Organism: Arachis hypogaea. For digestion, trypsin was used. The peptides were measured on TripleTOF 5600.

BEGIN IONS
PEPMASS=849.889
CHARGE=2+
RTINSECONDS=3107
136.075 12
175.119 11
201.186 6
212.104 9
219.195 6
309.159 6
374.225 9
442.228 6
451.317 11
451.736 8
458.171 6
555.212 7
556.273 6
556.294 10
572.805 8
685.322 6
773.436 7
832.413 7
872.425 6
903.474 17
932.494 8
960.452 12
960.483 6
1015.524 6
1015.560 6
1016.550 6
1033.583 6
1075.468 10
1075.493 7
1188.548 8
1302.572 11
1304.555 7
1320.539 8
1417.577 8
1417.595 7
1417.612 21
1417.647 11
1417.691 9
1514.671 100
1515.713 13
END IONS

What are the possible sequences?
[Acetyl]-AAPPNMDQFEAYFR
How sure: 0.99

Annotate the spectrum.
imm Y = 136.075, y1 = 175.119, internal-PN = 212.104, internal-PNMD = 458.171, y4 = 556.294, y5 = 685.322, y6 = 832.413, y7 = 960.452, y8 = 1075.493, y10-H2O = 1302.572, y11 = 1417.612, y12 = 1514.671

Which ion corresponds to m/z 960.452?
The peak at m/z 960.452 is the ion y7, which here means the last 7 residues (QFEAYFR), charge 1+.